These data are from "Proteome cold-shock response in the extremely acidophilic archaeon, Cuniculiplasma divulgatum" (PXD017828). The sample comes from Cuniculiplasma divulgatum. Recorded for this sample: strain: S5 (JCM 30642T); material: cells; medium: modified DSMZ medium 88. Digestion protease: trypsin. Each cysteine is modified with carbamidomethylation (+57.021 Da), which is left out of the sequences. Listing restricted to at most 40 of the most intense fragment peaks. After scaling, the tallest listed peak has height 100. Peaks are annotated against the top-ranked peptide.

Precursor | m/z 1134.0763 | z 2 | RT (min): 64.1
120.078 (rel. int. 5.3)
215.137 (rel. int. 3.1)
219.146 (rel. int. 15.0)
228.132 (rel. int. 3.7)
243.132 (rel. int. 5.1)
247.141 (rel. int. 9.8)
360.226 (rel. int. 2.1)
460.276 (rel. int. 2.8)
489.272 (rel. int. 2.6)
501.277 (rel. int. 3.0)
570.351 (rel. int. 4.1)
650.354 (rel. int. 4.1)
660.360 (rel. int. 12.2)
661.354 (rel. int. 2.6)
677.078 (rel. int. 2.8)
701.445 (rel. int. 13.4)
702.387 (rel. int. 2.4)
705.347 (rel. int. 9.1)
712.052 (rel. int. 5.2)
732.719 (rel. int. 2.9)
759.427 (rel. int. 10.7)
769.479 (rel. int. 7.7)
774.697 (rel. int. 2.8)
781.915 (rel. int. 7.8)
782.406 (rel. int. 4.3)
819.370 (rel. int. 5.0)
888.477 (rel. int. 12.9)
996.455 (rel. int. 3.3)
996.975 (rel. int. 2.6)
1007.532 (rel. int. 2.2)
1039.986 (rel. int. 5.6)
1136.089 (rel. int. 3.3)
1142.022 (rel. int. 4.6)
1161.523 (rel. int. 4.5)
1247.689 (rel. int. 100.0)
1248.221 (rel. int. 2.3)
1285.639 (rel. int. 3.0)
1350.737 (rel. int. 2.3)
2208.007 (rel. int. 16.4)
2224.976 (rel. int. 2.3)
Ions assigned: 460.276 = y4 | 769.479 = y7 | 1350.737 = y13 | 781.915 = y15++ | 705.347 = b6 | 996.455 = b9-H2O
Ranking:
* YADELLPDPNAGNQPVLLEAK 0.60
* something else 0.40